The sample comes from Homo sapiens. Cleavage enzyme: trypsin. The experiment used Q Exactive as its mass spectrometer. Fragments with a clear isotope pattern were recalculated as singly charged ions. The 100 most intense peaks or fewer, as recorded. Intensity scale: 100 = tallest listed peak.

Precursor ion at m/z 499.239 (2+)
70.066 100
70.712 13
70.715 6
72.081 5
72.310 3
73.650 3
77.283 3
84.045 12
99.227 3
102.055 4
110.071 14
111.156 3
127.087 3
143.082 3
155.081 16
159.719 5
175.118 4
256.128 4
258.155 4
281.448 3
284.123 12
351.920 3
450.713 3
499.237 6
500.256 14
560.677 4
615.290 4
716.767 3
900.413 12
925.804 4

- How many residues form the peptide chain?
  A total of 9 residues.

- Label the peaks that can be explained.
  175.12 = y1; 900.41 = y8; 450.71 = y8^2; 155.08 = b2; 284.12 = b3; 258.16 = y2-H2O; 127.09 = a2; 256.13 = a3; 499.24 = p^2; 70.07 = immonium P; 72.08 = immonium V; 84.05 = immonium E-H2O; 102.06 = immonium E; 110.07 = immonium H

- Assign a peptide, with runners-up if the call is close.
  PGEVDHSTR
Confidence in the match: 98%
Competing matches: n/a

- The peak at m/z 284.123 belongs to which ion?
  m/z 284.123 = b3; the first 3 residues (PGE), charge 1+.

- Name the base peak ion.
  The annotation at m/z 70.066 is immonium P, which stands for the immonium ion of proline.

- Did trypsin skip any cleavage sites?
  Zero missed sites.

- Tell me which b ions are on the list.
  b2 and b3.